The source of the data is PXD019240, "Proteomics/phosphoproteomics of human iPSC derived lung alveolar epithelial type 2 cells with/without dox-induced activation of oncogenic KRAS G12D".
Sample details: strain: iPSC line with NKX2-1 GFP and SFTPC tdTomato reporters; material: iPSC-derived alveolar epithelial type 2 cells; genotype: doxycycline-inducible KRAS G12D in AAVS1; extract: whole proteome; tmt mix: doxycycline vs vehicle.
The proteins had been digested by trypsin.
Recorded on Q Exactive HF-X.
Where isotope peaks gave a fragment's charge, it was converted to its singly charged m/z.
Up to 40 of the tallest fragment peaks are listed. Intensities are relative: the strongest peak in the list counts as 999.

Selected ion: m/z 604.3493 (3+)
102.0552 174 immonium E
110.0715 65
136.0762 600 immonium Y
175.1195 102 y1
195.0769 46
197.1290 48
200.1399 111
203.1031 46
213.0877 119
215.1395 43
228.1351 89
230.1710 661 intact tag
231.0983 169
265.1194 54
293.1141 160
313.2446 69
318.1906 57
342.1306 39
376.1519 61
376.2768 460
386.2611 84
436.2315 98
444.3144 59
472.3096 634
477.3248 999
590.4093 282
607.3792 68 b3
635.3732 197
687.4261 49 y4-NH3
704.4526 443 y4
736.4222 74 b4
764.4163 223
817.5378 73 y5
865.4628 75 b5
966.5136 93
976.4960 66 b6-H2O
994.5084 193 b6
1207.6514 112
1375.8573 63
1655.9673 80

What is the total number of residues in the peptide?
Residues: 11.

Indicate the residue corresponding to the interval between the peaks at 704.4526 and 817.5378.
For a gap of 113.0852, the match is leucine or isoleucine (L/I), with residue mass 113.0841.

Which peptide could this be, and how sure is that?
[+229.1629]-TYLEEELTK[+229.1629]AR (95%)

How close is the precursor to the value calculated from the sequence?
The calculated m/z equals 604.3487; accordingly, the error equals +1.0 ppm.

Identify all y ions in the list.
y1, y4 and y5.

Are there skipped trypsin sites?
The missed-cleavage count is 1, with no cut after K9.

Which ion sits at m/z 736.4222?
m/z 736.4222 represents b4, namely the first 4 residues (TYLE), charge 1+.